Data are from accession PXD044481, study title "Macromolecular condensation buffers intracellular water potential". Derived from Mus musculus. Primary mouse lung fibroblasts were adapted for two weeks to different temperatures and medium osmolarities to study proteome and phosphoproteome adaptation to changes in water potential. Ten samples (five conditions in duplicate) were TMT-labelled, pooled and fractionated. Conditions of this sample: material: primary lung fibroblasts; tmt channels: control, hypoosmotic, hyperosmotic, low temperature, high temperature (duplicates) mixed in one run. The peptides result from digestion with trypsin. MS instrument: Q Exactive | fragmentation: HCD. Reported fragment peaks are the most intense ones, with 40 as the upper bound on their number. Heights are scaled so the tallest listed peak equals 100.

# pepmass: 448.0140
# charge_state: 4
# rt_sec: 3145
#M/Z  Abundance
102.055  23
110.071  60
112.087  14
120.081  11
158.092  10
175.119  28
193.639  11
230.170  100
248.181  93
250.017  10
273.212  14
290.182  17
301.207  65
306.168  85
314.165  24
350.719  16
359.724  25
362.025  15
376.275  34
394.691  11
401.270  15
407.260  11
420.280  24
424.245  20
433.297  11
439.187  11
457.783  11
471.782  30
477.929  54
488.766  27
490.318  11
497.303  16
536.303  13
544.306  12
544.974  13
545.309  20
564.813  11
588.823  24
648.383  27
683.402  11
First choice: [+229.1629]-RQVSIEEGERK[+229.1629]
ID confidence: near certain
Chemical formula: C70[13C]8H135N21[15N]2O24
Theoretical neutral mass: 1788.0259 Da
Intensity explained: 39%
Bond coverage: 8 of 10
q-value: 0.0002
Source protein: Ras-related protein Rab-6A (Rab6a, P35279)
Species: Mus musculus
Observed mass: 1788.027 Da
Residues the ladder does not order: Q2-V3, E9-R10
Identified fragments:
tag ion: 230.170
y1: 376.275
b6^2+: 471.782
y6^2+: 488.766
y4^2+: 359.724
y8^2+: 588.823
imm E: 102.055
y7^2+: 545.309
y5^2+: 424.245
b4^2+: 350.719
b2-17: 497.303
imm R-17: 112.087
b7^2+: 536.303
b4-17: 683.402
b5^2+: 407.260
b8^2+: 564.813
b1^2+: 193.639